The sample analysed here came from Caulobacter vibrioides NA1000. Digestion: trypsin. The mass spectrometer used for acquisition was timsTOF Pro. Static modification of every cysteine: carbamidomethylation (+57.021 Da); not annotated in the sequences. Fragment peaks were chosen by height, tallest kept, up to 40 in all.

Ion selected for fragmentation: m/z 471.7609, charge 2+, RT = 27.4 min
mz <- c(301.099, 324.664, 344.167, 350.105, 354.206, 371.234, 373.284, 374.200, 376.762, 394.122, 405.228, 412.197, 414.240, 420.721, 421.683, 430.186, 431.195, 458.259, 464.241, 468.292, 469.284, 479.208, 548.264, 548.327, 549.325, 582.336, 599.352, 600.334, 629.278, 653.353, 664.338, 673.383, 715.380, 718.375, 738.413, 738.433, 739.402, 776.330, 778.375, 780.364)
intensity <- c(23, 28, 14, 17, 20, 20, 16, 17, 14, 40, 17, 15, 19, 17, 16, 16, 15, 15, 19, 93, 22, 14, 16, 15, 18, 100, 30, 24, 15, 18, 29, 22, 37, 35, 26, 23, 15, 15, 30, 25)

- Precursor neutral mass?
  It is 941.507 Da, since (m/z − 1.00728) × 2 gives that value.

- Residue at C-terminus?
  R (arginine).

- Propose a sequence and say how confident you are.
  GFGVNPVPR
Probability: 98%

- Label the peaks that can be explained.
  371.23 = y3, 468.29 = y4, 582.34 = y5, 653.35 = b7-H2O, 738.43 = y7

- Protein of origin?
  TonB-dependent receptor (CCNA_02910, A0A0H3CBS1), residues 866 to 874.

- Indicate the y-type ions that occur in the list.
  y3, y4, y5 and y7.